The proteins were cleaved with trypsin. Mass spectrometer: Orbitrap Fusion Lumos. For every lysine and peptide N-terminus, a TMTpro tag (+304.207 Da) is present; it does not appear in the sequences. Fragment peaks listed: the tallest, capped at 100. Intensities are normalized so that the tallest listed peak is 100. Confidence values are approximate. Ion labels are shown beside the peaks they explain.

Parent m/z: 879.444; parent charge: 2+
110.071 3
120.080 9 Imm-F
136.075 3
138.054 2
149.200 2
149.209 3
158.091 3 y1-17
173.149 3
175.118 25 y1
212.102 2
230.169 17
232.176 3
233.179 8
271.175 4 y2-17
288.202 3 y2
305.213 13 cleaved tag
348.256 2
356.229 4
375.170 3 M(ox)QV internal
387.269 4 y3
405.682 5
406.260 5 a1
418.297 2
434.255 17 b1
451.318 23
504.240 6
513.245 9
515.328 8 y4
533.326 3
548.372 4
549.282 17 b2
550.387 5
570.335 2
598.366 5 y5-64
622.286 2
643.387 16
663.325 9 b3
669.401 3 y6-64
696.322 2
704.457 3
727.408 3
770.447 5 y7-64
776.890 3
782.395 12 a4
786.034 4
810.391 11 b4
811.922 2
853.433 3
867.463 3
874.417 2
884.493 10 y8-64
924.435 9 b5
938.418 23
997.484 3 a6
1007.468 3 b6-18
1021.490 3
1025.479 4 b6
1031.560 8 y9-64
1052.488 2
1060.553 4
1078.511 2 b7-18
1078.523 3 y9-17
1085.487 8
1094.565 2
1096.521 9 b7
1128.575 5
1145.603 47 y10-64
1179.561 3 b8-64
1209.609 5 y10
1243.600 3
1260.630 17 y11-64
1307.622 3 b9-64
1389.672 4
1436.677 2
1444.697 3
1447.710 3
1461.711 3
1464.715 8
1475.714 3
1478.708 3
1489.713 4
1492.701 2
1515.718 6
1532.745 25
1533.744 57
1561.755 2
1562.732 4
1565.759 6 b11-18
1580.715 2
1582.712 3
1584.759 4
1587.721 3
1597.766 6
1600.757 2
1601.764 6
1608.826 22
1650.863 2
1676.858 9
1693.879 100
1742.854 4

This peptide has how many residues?
Its length is 12 residues.

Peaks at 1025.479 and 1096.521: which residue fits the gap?
For a gap of 71.042, the match is alanine (A), with residue mass 71.037.

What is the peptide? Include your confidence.
EDNFNTAM(ox)QVLR
ID confidence: high, 99%

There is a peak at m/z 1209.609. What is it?
The ion y10 accounts for m/z 1209.609: the last 10 residues (NFNTAMQVLR), charge 1+.

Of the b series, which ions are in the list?
b1, b2, b3, b4, b5, b6 and b7.

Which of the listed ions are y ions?
y1, y2, y3, y4 and y10.

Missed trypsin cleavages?
Count: 0.